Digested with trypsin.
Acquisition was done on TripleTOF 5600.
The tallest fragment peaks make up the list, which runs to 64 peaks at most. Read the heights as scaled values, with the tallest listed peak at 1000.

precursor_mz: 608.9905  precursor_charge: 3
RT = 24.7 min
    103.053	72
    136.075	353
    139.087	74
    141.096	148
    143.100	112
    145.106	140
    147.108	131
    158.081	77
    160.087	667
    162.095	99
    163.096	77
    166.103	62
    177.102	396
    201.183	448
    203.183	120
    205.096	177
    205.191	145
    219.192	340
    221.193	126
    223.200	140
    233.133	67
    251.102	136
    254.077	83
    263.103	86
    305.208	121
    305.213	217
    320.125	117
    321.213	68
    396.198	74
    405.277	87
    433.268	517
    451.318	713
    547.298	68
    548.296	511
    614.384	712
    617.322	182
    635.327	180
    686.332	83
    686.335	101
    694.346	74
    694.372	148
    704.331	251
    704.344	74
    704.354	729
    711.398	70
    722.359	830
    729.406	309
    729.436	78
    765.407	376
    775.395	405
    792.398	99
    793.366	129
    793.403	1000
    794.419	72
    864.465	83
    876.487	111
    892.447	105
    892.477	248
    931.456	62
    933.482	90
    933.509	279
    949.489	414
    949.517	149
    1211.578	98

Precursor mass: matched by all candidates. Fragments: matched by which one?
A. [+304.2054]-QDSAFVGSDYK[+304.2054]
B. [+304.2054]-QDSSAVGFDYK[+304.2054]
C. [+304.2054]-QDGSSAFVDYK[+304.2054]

Selected: B, [+304.2054]-QDSSAVGFDYK[+304.2054]. Matched fragment ions of the b and y series: 7 for A, 13 for B and 6 for C.

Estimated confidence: firm
Peak assignments:
ion	m/z
Y immonium	136.075
internal GF-CO	177.102
internal GF	205.096
internal FD	263.103
cleaved tag	305.213
internal GFD	320.125
a1	405.277
b1	433.268
y1	451.318
b2	548.296
y2	614.384
b3-H2O	617.322
b3	635.327
a4	694.372
b4-H2O	704.354
y3-H2O	711.398
b4	722.359
y3	729.406
a5	765.407
b5-H2O	775.395
b5	793.403
y4	876.487
b6	892.477
y5	933.509
b7	949.489
b9	1211.578